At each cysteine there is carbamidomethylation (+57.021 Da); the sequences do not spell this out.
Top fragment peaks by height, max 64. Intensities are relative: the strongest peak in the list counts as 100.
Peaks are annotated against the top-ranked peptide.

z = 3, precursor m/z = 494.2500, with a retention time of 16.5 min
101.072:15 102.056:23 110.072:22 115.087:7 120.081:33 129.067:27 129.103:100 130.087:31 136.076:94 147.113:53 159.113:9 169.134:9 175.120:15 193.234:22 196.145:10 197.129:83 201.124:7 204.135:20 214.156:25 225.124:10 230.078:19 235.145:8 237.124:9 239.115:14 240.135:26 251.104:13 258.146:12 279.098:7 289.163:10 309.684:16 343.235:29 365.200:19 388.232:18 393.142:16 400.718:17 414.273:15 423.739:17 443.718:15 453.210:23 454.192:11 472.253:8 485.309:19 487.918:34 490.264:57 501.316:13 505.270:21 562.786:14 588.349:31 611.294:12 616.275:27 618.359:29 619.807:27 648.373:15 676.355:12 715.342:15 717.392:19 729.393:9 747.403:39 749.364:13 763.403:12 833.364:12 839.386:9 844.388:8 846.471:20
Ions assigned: 147.11 = y1 | 204.14 = y2 | 490.26 = y5 | 618.36 = y6 | 309.68 = y6^2+ | 747.40 = y7 | 846.47 = y8 | 423.74 = y8^2+ | 505.27 = y9^2+ | 562.79 = y10^2+ | 619.81 = y11^2+ | 676.36 = y12^2+ | 129.10 = y1-18 | 130.09 = y1-17 | 472.25 = y5-18 | 237.12 = y5-17^2+ | 729.39 = y7-18 | 365.20 = y7-18^2+ | 611.29 = y11-17^2+ | 225.12 = b2-17 | 453.21 = b4-18 | 454.19 = b4-17 | 616.28 = b5-18 | 715.34 = b6-18 | 844.39 = b7-18 | 101.07 = a1 | 214.16 = a2 | 487.92 = parent-18^3+ | 230.08 = int. ND | 240.14 = int. EK-18 | 251.10 = int. DY-28 | 258.15 = int. EK | 279.10 = int. DY | 393.14 = int. NDY | 102.06 = imm(E) | 136.08 = imm(Y)
Hits:
* QINDYVEKGTQGK isolated at M+1 [fair]
* Q(+0.98)INDYVEKGTQGK [speculative]
Deamidation and a 13C precursor both add about 1 Da.
Species: Homo sapiens; Observed mass: 1479.728 Da (M+1 peak)

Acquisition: The sample was taken from Homo sapiens. Sample conditions: material: blood plasma; clinical group: obesity; extract: undepleted plasma digest. Digested with trypsin. Fragmentation: HCD.